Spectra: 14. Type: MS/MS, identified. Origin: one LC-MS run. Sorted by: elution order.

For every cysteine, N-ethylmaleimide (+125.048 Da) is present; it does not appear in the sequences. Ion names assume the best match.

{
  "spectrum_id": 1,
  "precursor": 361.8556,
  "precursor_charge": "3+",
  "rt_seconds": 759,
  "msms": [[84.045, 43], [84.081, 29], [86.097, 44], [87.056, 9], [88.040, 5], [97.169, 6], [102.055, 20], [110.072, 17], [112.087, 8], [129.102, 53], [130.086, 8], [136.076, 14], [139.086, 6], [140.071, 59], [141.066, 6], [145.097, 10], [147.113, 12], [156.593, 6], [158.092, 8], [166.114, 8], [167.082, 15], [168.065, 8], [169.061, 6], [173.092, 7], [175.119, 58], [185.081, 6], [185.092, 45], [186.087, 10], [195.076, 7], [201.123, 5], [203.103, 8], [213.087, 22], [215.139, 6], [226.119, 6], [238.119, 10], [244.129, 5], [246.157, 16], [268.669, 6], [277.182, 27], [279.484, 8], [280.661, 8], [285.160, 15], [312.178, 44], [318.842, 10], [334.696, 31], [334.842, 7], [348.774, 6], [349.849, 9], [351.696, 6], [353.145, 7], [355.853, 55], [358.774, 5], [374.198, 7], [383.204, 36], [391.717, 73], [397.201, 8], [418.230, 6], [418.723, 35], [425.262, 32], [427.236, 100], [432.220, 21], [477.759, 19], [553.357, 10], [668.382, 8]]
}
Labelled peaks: 84.045 is imm E-H2O; 84.081 is imm K-NH3; 86.097 is imm L/I; 87.056 is imm N; 88.040 is imm D; 102.055 is a1; 110.072 is imm H; 112.087 is imm R-NH3; 145.097 is int TA-CO; 156.593 is y2++; 158.092 is y1-NH3; 173.092 is int TA; 175.119 is y1; 186.087 is int AN; 203.103 is a2; 213.087 is b2-H2O; 244.129 is int DK; 268.669 is y4-NH3++; 277.182 is y4++; 285.160 is y7+++; 312.178 is y2; 318.842 is y8+++; 334.696 is y5++; 355.853 is p-H2O+++; 383.204 is y6-NH3++; 391.717 is y6++; 418.230 is y7-H2O++; 418.723 is y7-NH3++; 425.262 is y3; 427.236 is y7++; 477.759 is y8++; 553.357 is y4; 668.382 is y5
Top candidate: ETANDKIHR
Match confidence: 0.99
Next best: n/a
Formula: C44H74N16O16 | Monoisotopic mass: 1082.5469 Da | Bonds covered: 8 of 8 | Measured neutral mass: 1082.545 Da | Order not shown by the fragments: none

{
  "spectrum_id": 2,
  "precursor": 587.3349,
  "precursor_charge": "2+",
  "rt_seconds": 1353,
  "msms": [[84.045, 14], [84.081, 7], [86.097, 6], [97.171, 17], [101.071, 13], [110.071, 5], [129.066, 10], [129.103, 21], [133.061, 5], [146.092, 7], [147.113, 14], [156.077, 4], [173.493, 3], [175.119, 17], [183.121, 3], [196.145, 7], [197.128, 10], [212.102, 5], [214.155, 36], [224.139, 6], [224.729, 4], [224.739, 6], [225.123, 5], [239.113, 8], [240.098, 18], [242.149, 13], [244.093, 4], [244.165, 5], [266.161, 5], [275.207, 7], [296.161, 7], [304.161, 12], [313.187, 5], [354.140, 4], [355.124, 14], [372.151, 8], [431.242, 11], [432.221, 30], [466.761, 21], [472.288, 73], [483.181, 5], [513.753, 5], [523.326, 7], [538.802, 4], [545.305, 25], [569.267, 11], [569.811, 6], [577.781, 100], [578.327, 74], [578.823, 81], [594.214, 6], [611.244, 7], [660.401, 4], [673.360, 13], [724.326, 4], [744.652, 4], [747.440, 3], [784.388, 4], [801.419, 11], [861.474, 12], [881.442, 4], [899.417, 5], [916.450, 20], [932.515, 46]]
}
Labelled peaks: 84.045 is imm Q-NH3; 84.081 is imm K-NH3; 86.097 is imm L/I; 101.071 is a1; 129.103 is y1-H2O; 147.113 is y1; 214.155 is a2; 224.139 is b2-H2O; 225.123 is b2-NH3; 242.149 is b2; 275.207 is y2; 296.161 is b3-NH3; 313.187 is b3; 431.242 is y9++; 466.761 is y10++; 578.327 is p-H2O++; 578.823 is p-NH3++; 660.401 is y6; 747.440 is y7; 861.474 is y9; 881.442 is b10-H2O; 932.515 is y10
Top candidate: QIAGGSQSGLKK
Match confidence: 0.99
Next best: n/a
Formula: C49H88N16O17 | Monoisotopic mass: 1172.6513 Da | Bonds covered: 6 of 11 | Measured neutral mass: 1172.655 Da | Order not shown by the fragments: Q1-I2, Q7-L10
Probable co-eluting peptide: QQDQQLQER, charge 2, m/z 586.79; its peaks: 175.119 is y1; 304.161 is y2; 372.151 is b3; 432.221 is y3; 545.305 is y4; 673.360 is y5; 801.419 is y6; 916.450 is y7

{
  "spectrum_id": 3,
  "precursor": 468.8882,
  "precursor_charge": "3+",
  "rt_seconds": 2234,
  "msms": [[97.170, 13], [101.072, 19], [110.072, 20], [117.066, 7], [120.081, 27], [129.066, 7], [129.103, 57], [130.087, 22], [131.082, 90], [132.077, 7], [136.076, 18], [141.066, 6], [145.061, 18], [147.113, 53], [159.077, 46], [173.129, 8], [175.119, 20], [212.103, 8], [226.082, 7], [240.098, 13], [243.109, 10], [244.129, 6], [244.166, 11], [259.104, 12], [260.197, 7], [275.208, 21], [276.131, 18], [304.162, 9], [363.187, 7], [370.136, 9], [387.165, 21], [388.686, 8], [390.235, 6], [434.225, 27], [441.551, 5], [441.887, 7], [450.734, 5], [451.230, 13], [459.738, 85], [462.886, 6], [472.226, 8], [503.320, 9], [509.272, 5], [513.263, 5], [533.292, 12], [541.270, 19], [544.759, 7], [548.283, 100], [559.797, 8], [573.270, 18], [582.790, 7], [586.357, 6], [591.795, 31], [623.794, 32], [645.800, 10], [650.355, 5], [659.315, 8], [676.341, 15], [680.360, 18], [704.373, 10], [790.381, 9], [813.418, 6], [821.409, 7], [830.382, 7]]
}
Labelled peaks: 101.072 is imm Q; 129.103 is y1-H2O; 130.087 is y1-NH3; 131.082 is a2; 136.076 is imm Y; 141.066 is b2-H2O; 147.113 is y1; 159.077 is b2; 275.208 is y2; 390.235 is y3; 462.886 is p-H2O+++; 503.320 is y4; 541.270 is y9-CH4SO++; 544.759 is y8++; 573.270 is y9++; 586.357 is y5-CH4SO; 591.795 is y10-CH4SO++; 623.794 is y10++; 650.355 is y5; 659.315 is y11++; 813.418 is y6
Top candidate: SATGM[Oxidation]QYM[Oxidation]IDKK
Match confidence: 0.99
Next best: n/a
Formula: C58H97N15O21S2 | Monoisotopic mass: 1403.6425 Da | Bonds covered: 10 of 11 | Measured neutral mass: 1403.643 Da | Order not shown by the fragments: M5-Q6
Probable co-eluting peptide: SGNQPFER, charge 2, m/z 467.72; its peaks: 145.061 is b2; 175.119 is y1; 259.104 is b3; 304.162 is y2; 387.165 is b4; 451.230 is y3; 548.283 is y4; 676.341 is y5; 790.381 is y6

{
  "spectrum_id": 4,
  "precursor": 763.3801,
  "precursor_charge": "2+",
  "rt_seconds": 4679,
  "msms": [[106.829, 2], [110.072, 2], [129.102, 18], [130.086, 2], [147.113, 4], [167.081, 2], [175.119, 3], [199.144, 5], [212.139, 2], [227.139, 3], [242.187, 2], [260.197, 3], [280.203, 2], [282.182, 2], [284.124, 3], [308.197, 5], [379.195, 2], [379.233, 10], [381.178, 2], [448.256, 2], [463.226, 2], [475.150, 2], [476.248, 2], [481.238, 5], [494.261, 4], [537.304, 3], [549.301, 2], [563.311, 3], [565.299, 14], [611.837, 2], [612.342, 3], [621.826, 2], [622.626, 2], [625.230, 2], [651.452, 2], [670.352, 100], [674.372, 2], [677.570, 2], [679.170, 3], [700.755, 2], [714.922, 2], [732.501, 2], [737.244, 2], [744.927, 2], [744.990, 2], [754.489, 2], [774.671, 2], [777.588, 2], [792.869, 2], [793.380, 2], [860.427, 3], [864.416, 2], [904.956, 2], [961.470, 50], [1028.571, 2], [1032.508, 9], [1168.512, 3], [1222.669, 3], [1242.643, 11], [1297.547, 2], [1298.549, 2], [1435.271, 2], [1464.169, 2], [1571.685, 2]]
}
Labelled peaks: 175.119 is y1; 282.182 is int PLA; 284.124 is b3; 308.197 is int PPL; 379.233 is int APPL; 381.178 is b4; 463.226 is y4; 476.248 is b5-H2O; 481.238 is y10++; 494.261 is b5; 537.304 is a6; 565.299 is b6; 621.826 is y13++; 670.352 is y14++; 793.380 is y8; 864.416 is y9; 961.470 is y10; 1032.508 is y11; 1242.643 is y13
Top candidate: DAPPLAPASSGVSNSR
Match confidence: 0.99
Next best: n/a
Formula: C63H104N20O24 | Monoisotopic mass: 1524.7532 Da | Bonds covered: 9 of 15 | Measured neutral mass: 1524.746 Da | Order not shown by the fragments: D1-A2, S9-V12, S13-S15

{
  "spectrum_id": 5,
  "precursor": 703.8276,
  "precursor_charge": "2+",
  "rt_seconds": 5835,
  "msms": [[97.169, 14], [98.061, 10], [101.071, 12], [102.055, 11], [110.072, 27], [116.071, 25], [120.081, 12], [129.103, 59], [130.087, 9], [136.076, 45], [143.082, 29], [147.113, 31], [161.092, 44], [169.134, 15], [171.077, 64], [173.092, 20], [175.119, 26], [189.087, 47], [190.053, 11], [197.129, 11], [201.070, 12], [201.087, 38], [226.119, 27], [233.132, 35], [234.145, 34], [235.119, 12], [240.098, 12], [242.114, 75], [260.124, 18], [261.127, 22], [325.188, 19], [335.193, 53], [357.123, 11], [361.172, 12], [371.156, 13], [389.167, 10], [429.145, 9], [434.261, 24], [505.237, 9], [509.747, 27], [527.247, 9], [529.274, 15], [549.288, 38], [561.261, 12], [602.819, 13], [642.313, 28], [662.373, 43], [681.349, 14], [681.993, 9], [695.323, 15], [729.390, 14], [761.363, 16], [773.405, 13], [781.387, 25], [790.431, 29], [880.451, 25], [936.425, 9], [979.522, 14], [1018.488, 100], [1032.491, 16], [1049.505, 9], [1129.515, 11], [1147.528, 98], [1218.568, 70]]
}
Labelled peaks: 101.071 is imm Q; 102.055 is imm E; 129.103 is y1-H2O; 130.087 is y1-NH3; 147.113 is y1; 161.092 is a2; 171.077 is b2-H2O; 173.092 is int TA; 189.087 is b2; 201.087 is int AE; 234.145 is y2; 242.114 is b3-H2O; 260.124 is b3; 335.193 is y3; 357.123 is int CQ; 361.172 is a4; 371.156 is b4-H2O; 389.167 is b4; 429.145 is int AEC; 434.261 is y4; 509.747 is y8++; 549.288 is y5; 662.373 is y6; 773.405 is y7-NH3; 790.431 is y7; 1018.488 is y8; 1129.515 is y9-H2O; 1147.528 is y9; 1218.568 is y10
Top candidate: STAECQLDVTSK
Match confidence: 0.99
Next best: n/a
Formula: C57H95N15O24S | Monoisotopic mass: 1405.6395 Da | Bonds covered: 10 of 11 | Measured neutral mass: 1405.641 Da | Order not shown by the fragments: S1-T2

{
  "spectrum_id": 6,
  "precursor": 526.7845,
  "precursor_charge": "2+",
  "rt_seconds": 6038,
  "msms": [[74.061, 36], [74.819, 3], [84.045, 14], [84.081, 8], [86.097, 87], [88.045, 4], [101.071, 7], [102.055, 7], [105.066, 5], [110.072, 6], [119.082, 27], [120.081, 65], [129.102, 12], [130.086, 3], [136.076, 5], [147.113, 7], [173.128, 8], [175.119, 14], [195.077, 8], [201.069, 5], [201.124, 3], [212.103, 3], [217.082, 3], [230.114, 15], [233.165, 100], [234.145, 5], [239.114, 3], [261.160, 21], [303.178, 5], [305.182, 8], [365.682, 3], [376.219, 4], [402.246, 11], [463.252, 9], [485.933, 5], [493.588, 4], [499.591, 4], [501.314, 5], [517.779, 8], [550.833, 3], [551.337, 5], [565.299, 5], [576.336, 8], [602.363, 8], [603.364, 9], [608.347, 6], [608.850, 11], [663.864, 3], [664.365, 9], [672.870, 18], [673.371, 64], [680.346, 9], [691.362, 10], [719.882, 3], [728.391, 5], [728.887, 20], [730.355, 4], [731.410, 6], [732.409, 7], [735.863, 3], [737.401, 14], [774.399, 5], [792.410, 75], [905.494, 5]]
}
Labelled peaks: 74.061 is imm T; 84.081 is imm K-NH3; 86.097 is imm L/I; 120.081 is imm F; 129.102 is y1-H2O; 130.086 is y1-NH3; 147.113 is y1; 173.128 is int LS-CO; 201.124 is int LS; 212.103 is int SAA-H2O; 217.082 is int TD; 230.114 is int SAA; 233.165 is a2; 234.145 is y2; 261.160 is b2; 305.182 is y3; 376.219 is y4; 463.252 is y5; 517.779 is p-H2O++; 576.336 is y6; 691.362 is y7; 774.399 is y8-H2O; 792.410 is y8; 905.494 is y9
Top candidate: FITDLSAASK
Match confidence: 0.99
Next best: n/a
Formula: C47H77N11O16 | Monoisotopic mass: 1051.5550 Da | Bonds covered: 9 of 9 | Measured neutral mass: 1051.554 Da | Order not shown by the fragments: none

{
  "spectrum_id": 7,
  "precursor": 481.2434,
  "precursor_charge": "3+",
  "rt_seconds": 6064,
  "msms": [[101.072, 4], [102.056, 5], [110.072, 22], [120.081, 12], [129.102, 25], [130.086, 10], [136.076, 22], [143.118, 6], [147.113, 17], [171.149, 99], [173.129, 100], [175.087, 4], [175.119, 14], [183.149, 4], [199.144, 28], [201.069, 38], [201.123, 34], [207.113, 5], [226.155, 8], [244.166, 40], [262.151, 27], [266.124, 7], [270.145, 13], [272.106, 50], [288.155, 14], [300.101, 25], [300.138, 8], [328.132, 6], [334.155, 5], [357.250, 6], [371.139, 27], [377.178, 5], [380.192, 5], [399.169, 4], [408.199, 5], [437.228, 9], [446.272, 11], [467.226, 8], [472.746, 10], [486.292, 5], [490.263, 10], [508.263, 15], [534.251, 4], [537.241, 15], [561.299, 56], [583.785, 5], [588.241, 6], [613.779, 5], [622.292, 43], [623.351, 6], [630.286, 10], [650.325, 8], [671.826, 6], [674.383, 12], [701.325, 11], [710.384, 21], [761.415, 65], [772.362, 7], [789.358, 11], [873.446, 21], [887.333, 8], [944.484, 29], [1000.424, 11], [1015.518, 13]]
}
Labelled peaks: 102.056 is imm E; 110.072 is imm H; 129.102 is y1-H2O; 130.086 is y1-NH3; 136.076 is imm Y; 147.113 is y1; 171.149 is a2; 199.144 is b2; 226.155 is y2-H2O; 244.166 is y2; 357.250 is y3; 371.139 is int CAA; 380.192 is int HEL; 399.169 is int VCA; 437.228 is y7++; 467.226 is int SHEL; 472.746 is y8++; 486.292 is y4; 508.263 is y9++; 613.779 is y10-NH3++; 622.292 is y10++; 623.351 is y5; 671.826 is y11++; 710.384 is y6; 873.446 is y7; 944.484 is y8; 1015.518 is y9
Top candidate: VVCAAYSHELPK
Match confidence: 0.99
Next best: n/a
Formula: C65H100N16O19S | Monoisotopic mass: 1440.7071 Da | Bonds covered: 11 of 11 | Measured neutral mass: 1440.708 Da | Order not shown by the fragments: none

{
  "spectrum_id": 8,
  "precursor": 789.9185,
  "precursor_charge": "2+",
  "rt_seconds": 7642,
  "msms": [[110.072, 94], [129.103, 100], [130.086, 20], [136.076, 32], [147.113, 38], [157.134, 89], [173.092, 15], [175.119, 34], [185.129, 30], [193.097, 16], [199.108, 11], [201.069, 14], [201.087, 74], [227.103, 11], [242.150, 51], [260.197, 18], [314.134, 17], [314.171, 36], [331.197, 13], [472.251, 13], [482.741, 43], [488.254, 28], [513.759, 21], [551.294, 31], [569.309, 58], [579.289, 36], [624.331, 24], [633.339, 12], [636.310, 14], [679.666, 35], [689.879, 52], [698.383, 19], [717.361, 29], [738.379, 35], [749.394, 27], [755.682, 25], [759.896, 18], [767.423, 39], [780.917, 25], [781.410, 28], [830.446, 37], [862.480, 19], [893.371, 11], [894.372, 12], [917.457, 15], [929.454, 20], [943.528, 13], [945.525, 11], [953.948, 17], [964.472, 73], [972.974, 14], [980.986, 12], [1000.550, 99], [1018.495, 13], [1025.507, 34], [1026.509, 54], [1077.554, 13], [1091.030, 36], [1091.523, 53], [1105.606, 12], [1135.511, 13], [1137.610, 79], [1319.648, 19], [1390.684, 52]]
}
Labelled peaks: 110.072 is imm H; 129.103 is y1-H2O; 130.086 is y1-NH3; 147.113 is y1; 173.092 is a2; 201.087 is b2; 242.150 is int LQ; 260.197 is y2; 314.171 is b3; 488.254 is y3; 551.294 is a5; 569.309 is y9++; 579.289 is b5; 624.331 is y10-H2O++; 633.339 is y10++; 636.310 is b6; 689.879 is y11++; 717.361 is y5; 749.394 is b7; 780.917 is p-H2O++; 781.410 is p-NH3++; 830.446 is y6; 862.480 is b8; 943.528 is y7; 945.525 is b9-H2O; 1000.550 is y8; 1137.610 is y9; 1319.648 is b11
Top candidate: AELQHGILTQCIK
Match confidence: 0.99
Next best: n/a
Formula: C69H115N19O21S | Monoisotopic mass: 1577.8236 Da | Bonds covered: 10 of 12 | Measured neutral mass: 1577.822 Da | Order not shown by the fragments: A1-E2, T9-Q10

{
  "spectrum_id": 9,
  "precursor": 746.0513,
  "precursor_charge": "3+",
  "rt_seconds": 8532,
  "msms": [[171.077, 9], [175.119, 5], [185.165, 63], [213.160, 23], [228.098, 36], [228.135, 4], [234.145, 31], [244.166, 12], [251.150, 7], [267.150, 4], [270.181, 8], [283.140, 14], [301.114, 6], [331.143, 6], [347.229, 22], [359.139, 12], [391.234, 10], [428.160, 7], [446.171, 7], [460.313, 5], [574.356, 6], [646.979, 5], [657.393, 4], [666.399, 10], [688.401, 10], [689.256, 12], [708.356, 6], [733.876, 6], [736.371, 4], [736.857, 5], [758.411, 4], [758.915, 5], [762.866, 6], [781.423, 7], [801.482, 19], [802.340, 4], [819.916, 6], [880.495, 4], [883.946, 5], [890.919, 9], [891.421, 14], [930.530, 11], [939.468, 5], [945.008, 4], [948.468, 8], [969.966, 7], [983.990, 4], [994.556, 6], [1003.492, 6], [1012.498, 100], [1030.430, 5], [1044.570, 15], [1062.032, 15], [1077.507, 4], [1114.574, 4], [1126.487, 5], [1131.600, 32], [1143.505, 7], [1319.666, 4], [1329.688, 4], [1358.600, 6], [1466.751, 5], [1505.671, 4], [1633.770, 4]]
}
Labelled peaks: 185.165 is a2; 213.160 is b2; 228.135 is int VGA; 244.166 is y2; 270.181 is b3; 391.234 is y3; 666.399 is y5; 708.356 is y19+++; 733.876 is y12++; 781.423 is y6; 819.916 is y14++; 880.495 is y7; 883.946 is y15++; 939.468 is y16-H2O++; 948.468 is y16++; 983.990 is y17++; 1003.492 is y18-H2O++; 1012.498 is y18++; 1062.032 is y19++; 1329.688 is y11; 1466.751 is y12
Top candidate: IVGAEQTAHSTNFVDFKFPK
Match confidence: 0.99
Next best: n/a
Formula: C103H154N26O30 | Monoisotopic mass: 2235.1324 Da | Bonds covered: 13 of 19 | Measured neutral mass: 2235.132 Da | Order not shown by the fragments: T7-A8, S10-F13, F16-K17, P19-K20

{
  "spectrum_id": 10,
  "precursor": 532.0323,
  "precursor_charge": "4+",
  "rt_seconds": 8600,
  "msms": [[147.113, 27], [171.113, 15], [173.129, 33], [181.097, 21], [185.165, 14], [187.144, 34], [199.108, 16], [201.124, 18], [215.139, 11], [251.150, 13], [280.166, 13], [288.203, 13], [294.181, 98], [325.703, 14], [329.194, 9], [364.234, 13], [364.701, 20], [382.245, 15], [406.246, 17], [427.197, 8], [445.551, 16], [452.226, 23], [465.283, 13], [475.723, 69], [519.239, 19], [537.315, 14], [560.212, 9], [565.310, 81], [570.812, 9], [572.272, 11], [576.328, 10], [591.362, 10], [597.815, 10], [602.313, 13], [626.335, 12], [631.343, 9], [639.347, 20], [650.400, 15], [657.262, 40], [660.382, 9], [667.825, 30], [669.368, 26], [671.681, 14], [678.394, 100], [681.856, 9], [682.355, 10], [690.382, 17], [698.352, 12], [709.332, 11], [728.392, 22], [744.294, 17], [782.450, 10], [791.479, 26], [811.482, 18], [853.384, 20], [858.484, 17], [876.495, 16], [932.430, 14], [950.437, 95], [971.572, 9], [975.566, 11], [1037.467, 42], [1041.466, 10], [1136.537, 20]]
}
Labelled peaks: 147.113 is y1; 171.113 is int PT-CO; 173.129 is a2; 181.097 is int PT-H2O; 199.108 is int PT; 201.124 is b2; 251.150 is int LH; 294.181 is y2; 364.234 is int LHI; 427.197 is y7++; 445.551 is y12+++; 452.226 is int SNLH; 475.723 is y8++; 519.239 is y9++; 537.315 is a5; 565.310 is b5; 572.272 is y4; 650.400 is a6; 657.262 is int PGSHYD; 660.382 is b6-H2O; 667.825 is y12++; 678.394 is b6; 709.332 is y5; 791.479 is b7; 853.384 is y7; 932.430 is y8-H2O; 950.437 is y8; 971.572 is b9-H2O; 1037.467 is y9; 1136.537 is y10
Top candidate: ISNLHILPTVSPGSHYDFK
Match confidence: 0.99
Next best: n/a
Formula: C98H149N25O28 | Monoisotopic mass: 2124.1004 Da | Bonds covered: 12 of 18 | Measured neutral mass: 2124.100 Da | Order not shown by the fragments: I1-S2, N3-H5, P8-T9, G13-S14, Y16-D17

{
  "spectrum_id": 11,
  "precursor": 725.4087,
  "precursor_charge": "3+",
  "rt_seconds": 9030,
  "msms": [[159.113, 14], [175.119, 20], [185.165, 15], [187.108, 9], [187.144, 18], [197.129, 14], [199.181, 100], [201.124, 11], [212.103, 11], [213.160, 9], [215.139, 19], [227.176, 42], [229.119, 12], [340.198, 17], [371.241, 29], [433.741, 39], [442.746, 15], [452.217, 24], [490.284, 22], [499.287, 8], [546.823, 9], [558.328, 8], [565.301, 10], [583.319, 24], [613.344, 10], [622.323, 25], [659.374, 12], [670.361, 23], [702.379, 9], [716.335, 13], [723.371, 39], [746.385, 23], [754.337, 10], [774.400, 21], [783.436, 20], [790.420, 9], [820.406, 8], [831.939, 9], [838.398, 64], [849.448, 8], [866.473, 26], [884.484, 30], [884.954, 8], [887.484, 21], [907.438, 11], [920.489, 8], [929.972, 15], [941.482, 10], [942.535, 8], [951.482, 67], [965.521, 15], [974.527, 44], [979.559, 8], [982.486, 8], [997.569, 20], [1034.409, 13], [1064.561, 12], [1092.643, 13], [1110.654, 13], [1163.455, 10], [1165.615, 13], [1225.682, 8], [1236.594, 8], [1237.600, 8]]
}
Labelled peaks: 187.144 is int TL-CO; 197.129 is int TL-H2O; 199.181 is a2; 201.124 is int ID-CO; 212.103 is int PN; 215.139 is int TL; 227.176 is b2; 229.119 is int ID; 340.198 is int PNK; 452.217 is y4; 546.823 is b11-H2O++; 558.328 is y6-CH4SO; 565.301 is y5; 622.323 is y6; 659.374 is y7-CH4SO; 723.371 is y7; 774.400 is y8-CH4SO; 838.398 is y8; 887.484 is y9-CH4SO; 951.482 is y9; 965.521 is y19-H2O++; 974.527 is y19++; 1064.561 is y10; 1092.643 is b11-H2O; 1110.654 is b11; 1165.615 is y11
Top candidate: LIPNKTAGTLTIIDTGIGM[Oxidation]TK
Match confidence: 0.90
Next best: n/a
Formula: C95H168N24O31S | Monoisotopic mass: 2173.2028 Da | Bonds covered: 9 of 20 | Measured neutral mass: 2173.204 Da | Order not shown by the fragments: P3-L10, G18-K21

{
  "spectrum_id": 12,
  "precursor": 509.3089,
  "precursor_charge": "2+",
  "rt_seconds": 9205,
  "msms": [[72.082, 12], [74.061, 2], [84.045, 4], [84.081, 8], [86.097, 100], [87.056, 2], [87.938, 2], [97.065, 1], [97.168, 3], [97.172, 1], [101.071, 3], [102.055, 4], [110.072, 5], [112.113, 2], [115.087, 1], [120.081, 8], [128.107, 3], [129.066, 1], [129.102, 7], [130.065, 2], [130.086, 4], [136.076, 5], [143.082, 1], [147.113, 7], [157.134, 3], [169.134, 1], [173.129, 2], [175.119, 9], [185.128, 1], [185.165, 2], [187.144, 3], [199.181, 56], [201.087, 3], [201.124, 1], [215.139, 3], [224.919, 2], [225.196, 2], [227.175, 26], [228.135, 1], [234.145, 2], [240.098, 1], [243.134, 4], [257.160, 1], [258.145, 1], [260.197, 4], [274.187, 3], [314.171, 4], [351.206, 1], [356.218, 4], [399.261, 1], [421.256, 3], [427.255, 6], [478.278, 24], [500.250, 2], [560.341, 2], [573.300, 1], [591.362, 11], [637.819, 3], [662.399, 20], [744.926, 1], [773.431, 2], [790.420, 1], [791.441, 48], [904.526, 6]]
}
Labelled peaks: 72.082 is imm V; 84.045 is imm E-H2O; 86.097 is imm L/I; 102.055 is imm E; 120.081 is imm F; 157.134 is int AI-CO; 175.119 is y1; 185.128 is int AI; 199.181 is a2; 201.087 is int EA; 215.139 is int LE-CO; 227.175 is b2; 243.134 is int LE; 257.160 is y2-NH3; 274.187 is y2; 314.171 is int LEA; 356.218 is b3; 399.261 is a4; 421.256 is y3; 427.255 is b4; 478.278 is y4; 591.362 is y5; 662.399 is y6; 773.431 is y7-H2O; 791.441 is y7; 904.526 is y8
Top candidate: LLEAIGFVR
Match confidence: 0.99
Next best: n/a
Formula: C48H80N12O12 | Monoisotopic mass: 1016.6019 Da | Bonds covered: 8 of 8 | Measured neutral mass: 1016.603 Da | Order not shown by the fragments: none

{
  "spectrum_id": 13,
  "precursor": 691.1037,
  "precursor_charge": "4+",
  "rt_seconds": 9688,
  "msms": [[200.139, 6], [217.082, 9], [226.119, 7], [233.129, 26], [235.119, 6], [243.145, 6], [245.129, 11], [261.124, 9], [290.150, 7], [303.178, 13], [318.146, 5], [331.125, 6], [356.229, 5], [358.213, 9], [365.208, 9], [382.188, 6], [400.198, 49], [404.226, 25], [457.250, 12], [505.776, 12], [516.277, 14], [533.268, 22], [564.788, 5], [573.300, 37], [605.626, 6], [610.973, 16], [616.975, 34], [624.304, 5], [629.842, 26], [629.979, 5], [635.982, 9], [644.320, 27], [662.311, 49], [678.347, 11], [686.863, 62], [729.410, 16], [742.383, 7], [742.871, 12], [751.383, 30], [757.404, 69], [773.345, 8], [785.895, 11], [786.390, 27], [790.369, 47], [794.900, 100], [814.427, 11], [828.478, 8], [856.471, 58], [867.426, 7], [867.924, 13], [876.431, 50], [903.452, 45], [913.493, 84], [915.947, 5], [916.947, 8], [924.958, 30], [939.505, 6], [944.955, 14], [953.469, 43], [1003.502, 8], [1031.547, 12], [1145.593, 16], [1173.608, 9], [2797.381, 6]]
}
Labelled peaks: 217.082 is int SE; 233.129 is int PY-CO; 235.119 is int HP; 243.145 is int NK; 245.129 is b2-H2O; 261.124 is int PY; 303.178 is y3; 318.146 is int GPY; 331.125 is int SEN; 356.229 is int LNK; 358.213 is int PFI; 382.188 is b3-H2O; 400.198 is b3; 404.226 is y4; 457.250 is b8++; 505.776 is b9++; 516.277 is y9++; 533.268 is y5; 564.788 is y10-NH3++; 573.300 is y10++; 616.975 is y16+++; 629.842 is y11++; 635.982 is y17+++; 644.320 is b5; 662.311 is y6; 678.347 is y12-NH3++; 686.863 is y12++; 729.410 is a6; 742.383 is y13-H2O++; 742.871 is y13-NH3++; 751.383 is y13++; 757.404 is b6; 773.345 is y7-NH3; 785.895 is y14-H2O++; 786.390 is y14-NH3++; 790.369 is y7; 794.900 is y14++; 828.478 is a7; 856.471 is b7; 867.426 is y15-H2O++; 867.924 is y15-NH3++; 876.431 is y15++; 903.452 is y8; 913.493 is b8; 915.947 is y16-H2O++; 924.958 is y16++; 944.955 is y17-NH3++; 953.469 is y17++; 1031.547 is y9; 1145.593 is y10; 1173.608 is b10
Top candidate: VYHPFIVGPYSENLNKLQEETGAR
Match confidence: 0.99
Next best: n/a
Formula: C125H189N33O38 | Monoisotopic mass: 2760.3871 Da | Bonds covered: 18 of 23 | Measured neutral mass: 2760.386 Da | Order not shown by the fragments: V1-H3, P4-F5, G22-R24

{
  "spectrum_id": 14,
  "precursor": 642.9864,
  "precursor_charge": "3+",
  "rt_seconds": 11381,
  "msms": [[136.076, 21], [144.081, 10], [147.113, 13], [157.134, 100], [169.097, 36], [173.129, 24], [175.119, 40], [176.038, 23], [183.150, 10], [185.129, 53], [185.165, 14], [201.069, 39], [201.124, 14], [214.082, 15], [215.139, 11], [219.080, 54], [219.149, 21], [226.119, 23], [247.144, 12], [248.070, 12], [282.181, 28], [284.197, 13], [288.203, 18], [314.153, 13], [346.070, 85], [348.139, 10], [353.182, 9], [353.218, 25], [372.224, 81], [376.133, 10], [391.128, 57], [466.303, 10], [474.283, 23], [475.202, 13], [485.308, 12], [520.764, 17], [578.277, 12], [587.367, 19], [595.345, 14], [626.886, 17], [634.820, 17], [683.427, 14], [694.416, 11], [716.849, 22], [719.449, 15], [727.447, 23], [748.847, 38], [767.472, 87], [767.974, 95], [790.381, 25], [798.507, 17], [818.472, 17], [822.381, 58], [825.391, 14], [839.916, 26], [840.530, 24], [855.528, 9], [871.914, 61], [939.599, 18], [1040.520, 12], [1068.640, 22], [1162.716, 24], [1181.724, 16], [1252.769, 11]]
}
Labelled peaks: 157.134 is a2; 175.119 is y1; 185.129 is b2; 284.197 is b3; 288.203 is y2; 475.202 is int VFC; 520.764 is y8++; 578.277 is y9++; 634.820 is y10++; 716.849 is y11-CH4SO++; 748.847 is y11++; 790.381 is y12-CH4SO++; 822.381 is y12++; 825.391 is y6; 839.916 is y13-CH4SO++; 871.914 is y13++; 1040.520 is y8
Top candidate: AIVFCLDSKDFM[Oxidation]QIR
Match confidence: 0.99
Next best: n/a
Formula: C86H135N21O25S2 | Monoisotopic mass: 1925.9379 Da | Bonds covered: 9 of 14 | Measured neutral mass: 1925.937 Da | Order not shown by the fragments: A1-I2, S8-K9, D10-Q13

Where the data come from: Species of origin: Drosophila melanogaster. Experimental condition: strain: S2R+; material: cells; genotype: control knockdown (lacZ dsRNA). Peptides were generated by digestion with trypsin. Spectra were acquired by HCD fragmentation; the instrument was Q Exactive Plus.